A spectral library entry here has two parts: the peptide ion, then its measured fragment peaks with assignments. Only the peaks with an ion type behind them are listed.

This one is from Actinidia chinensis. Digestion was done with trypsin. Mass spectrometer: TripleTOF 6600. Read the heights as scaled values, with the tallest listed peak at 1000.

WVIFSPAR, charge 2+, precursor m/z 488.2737
690.397:1000 [y6+] 258.162:312 [a2+] 286.161:260 [b2+]
789.469:235 [y7+] 577.307:183 [y5+] 159.091:130 [Imm-W]
479.767:130 [precursor-NH3++] 326.184:104 [y3-NH3+] 430.247:104 [y4+]
343.212:78 [y3+]
Assignment confidence: almost certain, 99%